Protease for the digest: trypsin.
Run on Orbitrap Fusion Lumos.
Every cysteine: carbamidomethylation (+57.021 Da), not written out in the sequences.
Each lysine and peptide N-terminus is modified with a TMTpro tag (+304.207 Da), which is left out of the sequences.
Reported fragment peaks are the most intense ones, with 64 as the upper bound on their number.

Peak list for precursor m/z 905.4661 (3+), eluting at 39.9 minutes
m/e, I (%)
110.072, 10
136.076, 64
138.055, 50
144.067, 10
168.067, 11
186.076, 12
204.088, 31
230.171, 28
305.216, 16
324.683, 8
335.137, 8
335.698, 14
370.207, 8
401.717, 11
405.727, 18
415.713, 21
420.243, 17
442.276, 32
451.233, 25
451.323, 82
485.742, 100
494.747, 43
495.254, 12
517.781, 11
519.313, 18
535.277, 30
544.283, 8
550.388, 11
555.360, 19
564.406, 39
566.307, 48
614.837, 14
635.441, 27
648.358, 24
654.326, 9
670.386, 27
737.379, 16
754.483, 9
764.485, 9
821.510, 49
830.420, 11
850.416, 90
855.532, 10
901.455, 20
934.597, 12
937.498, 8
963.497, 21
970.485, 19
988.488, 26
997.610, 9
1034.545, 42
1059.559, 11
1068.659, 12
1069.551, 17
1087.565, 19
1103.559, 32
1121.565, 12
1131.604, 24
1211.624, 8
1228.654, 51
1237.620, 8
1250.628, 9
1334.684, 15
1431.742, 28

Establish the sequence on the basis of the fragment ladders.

The precursor, m/z 905.4661 with charge state 3+, has neutral mass 2713.376 Da.

The y ladder begins at 19.018 (water plus a proton) and is read from the C-terminus:
y1 451.323: +432.305 = K(+304.21)
y2 564.406: +113.083 = L/I
y3 635.441: +71.035 = A
y4 764.485: +129.044 = E
y5 821.510: +57.025 = G
y6 934.597: +113.087 = L/I
Spacing between the final y ion and MH+: 1779.79 = residues not identified by this step

b series, read from the N-terminus, beginning at a proton (1.007):
b1 442.276: +441.269 = H with the terminal +304.21
b2 555.360: +113.084 = L/I
b3 670.386: +115.026 = D
b4 830.420: +160.034 = C(+57.02)
b5 901.455: +71.035 = A
b6 988.488: +87.033 = S
b7 1087.565: +99.077 = V
b8 1250.628: +163.063 = Y

Across the two ladders, b 1250.628 to the complement of y 934.597: 530.17 = residues not identified by this step

That gives HLDCASVY<530.17>LGEALK; these steps do not settle the rest. Any L could be I.

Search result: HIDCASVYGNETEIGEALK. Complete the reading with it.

- GNETE: calculated 530.197, observed 530.17
Whole peptide: calculated 2713.388 Da, measured 2713.376.

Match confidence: fairly high
Fragment annotation: 451.323: y(1)+; 564.406: y(2)+; 635.441: y(3)+; 764.485: y(4)+; 821.510: y(5)+; 934.597: y(6)+; 442.276: b(1)+; 555.360: b(2)+; 670.386: b(3)+; 335.698: b(3)++; 830.420: b(4)+; 415.713: b(4)++; 901.455: b(5)+; 451.233: b(5)++; 988.488: b(6)+; 494.747: b(6)++; 1087.565: b(7)+; 544.283: b(7)++; 1250.628: b(8)+; 654.326: b(9)++; 970.485: b(6)-H2O+; 485.742: b(6)-H2O++; 1069.551: b(7)-H2O+; 535.277: b(7)-H2O++; 1059.559: a(7)+; 335.137: int. YGN; 110.072: imm(H); 136.076: imm(Y); 305.216: intact tag